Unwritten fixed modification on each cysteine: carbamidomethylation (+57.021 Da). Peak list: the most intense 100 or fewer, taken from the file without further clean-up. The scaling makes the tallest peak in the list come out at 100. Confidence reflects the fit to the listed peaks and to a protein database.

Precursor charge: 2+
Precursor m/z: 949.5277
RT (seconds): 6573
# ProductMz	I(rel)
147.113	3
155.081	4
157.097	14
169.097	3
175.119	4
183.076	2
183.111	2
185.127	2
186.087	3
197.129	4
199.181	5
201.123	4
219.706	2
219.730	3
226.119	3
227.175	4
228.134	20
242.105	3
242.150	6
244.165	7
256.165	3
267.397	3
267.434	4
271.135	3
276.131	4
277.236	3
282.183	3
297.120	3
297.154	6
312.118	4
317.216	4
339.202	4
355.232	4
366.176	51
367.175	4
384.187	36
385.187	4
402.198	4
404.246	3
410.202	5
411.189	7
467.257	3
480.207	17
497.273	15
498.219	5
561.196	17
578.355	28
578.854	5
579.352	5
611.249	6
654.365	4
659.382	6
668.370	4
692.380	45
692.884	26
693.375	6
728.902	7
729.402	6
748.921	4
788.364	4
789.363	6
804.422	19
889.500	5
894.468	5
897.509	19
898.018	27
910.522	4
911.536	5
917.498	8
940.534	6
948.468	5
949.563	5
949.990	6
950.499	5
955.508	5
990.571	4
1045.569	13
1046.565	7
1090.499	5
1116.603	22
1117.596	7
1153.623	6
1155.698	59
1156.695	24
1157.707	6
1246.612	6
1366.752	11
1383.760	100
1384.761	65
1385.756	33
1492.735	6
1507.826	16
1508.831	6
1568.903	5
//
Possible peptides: {"[Carbamyl]-LASSLPGLAQISNQASGLK": "highly likely"}
Error: +7.3 ppm; Explained intensity: 49%; Protein's organism: Homo sapiens; Measured neutral mass: 1897.041 Da
Peaks accounted for:
147.113: y1 +K
317.216: y3 +GL
404.246: y4 +S
804.422: y8
917.498: y9 +I
1045.569: y10 +Q
1116.603: y11 +A
1383.760: y14 +PGL
692.380: y14++
748.921: y15++ +L
157.097: b1 +[Carbamyl]-L
228.134: b2 +A
402.198: b4 +SS
1366.752: y14-NH3
297.154: b3-H2O
384.187: b4-H2O
497.273: b5-H2O
155.081: int(PG)
183.111: int(SL-H2O)
185.127: int(LA)
201.123: int(SL)
242.150: int(QI)
339.202: int(PGLA)
467.257: int(PGLAQ)
385.187: b4-H2O M+1
692.884: y14++ M+1
1046.565: y10 M+1
1384.761: y14 M+1
1385.756: y14 M+2

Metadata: This one is from Homo sapiens. Sample details: strain: NB4; material: cells; medium: RPMI-1640; method: label-free nanoLC-MS/MS, Q Exactive, Top10 HCD. Proteolytic enzyme: trypsin. Fragmentation method: HCD.